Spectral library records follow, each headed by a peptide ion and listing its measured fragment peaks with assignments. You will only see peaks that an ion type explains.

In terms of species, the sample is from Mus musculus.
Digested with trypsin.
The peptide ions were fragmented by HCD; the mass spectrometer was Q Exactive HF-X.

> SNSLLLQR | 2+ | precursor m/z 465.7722
'529.35' '1000' [y4]
'86.10' '940' [imm(L/I)]
'175.12' '782' [y1]
'202.08' '750' [b2]
'416.26' '657' [y3]
'729.46' '467' [y6]
'271.10' '431' [b3-H2O]
'303.18' '254' [y2]
'289.11' '238' [b3]
'642.43' '237' [y5]
'185.06' '224' [b2-NH3]
'173.13' '190' [int. SL-CO]
'174.09' '151' [a2]
'201.12' '140' [int. SL]
'272.09' '130' [b3-NH3]
'84.04' '120' [imm(Q-NH3)]
'158.09' '110' [y1-NH3]
'286.15' '106' [y2-NH3]
'87.06' '100' [imm(N)]
'384.18' '91' [b4-H2O]
'112.09' '87' [imm(R-NH3)]
'101.07' '85' [imm(Q)]
'399.23' '78' [y3-NH3]
Match probability: 0.99